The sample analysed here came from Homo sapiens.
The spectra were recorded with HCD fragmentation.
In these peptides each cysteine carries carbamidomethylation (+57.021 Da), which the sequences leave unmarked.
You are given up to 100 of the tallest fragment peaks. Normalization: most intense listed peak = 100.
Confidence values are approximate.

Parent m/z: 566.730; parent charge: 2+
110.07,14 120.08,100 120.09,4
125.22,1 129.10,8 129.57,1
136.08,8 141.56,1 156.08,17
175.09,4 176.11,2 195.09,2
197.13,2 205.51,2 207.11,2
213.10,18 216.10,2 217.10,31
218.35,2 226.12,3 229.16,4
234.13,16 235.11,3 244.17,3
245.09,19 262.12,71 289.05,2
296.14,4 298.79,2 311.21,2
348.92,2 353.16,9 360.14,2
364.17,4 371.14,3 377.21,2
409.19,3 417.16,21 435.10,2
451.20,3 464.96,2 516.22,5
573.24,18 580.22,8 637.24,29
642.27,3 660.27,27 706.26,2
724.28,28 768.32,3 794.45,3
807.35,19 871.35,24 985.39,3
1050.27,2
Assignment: FNFSGYGM[Oxidation]GH - highly likely
Chemical formula: C51H65N13O15S; Monoisotopic mass: 1131.4444 Da; Bonds covered: 9 of 9; Source protein: Glycine receptor subunit alpha-2 (GLRA2, P23416); Observed mass: 1131.445 Da
Identified fragments:
  120.08 imm F
  262.12 b2
  217.10 int(FS-H2O)
  637.24 y6
  724.28 y7
  660.27 y7-CH4SO
  871.35 y8
  417.16 y4
  807.35 y8-CH4SO
  245.09 b2-NH3
  213.10 y2
  573.24 y6-CH4SO
  156.08 y1
  234.13 a2
  110.07 imm H
  353.16 y4-CH4SO
  136.08 imm Y
  580.22 y5
  516.22 y5-CH4SO
  296.14 y3-CH4SO
  985.39 y9
  409.19 b3
  235.11 int(FS)
  706.26 y7-H2O
  360.14 y3
  195.09 y2-H2O
  207.11 int(FS-CO)